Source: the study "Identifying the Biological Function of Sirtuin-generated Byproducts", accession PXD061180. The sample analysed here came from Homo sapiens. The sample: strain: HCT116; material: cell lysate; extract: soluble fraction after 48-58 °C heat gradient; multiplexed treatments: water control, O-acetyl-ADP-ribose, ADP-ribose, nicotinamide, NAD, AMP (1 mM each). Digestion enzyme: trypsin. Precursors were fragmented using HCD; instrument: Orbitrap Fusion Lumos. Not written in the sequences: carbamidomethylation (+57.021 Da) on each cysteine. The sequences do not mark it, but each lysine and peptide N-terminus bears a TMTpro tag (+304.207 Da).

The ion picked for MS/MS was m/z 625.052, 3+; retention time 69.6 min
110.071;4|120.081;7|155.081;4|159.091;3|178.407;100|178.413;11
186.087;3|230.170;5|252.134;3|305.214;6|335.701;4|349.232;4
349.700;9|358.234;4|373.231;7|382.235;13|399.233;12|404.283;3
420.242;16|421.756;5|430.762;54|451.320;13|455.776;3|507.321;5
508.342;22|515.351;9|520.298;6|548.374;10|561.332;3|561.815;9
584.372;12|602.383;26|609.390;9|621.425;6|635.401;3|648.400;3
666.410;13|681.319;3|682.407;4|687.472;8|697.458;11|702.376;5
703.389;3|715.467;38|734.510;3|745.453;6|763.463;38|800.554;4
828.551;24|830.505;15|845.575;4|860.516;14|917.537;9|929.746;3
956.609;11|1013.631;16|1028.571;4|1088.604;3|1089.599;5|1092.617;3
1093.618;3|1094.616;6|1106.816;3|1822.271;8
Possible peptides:
* PLSLIQGPPGTGK (99%)
Mods: only the fixed ones; Theoretical neutral mass: 1872.1330 Da; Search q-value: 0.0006; Protein match: Regulator of nonsense transcripts 1 (UPF1, Q92900); Order not shown by the fragments: P1-L2
Fragment annotation:
155.08,internal GP
186.09,internal QG
252.13,internal GPP
305.21,intact tag
373.23,y5-18^2
382.24,y5^2
421.76,y6-18^2
430.76,y6^2
451.32,y1
508.34,y2
515.35,b2
584.37,b3-18
602.38,b3
609.39,y3
648.40,y4-18
666.41,y4
687.47,a4
697.46,b4-18
715.47,b4
745.45,y5-18
763.46,y5
800.55,a5
828.55,b5
860.52,y6
917.54,y7
956.61,b6
1013.63,b7
1028.57,y8-17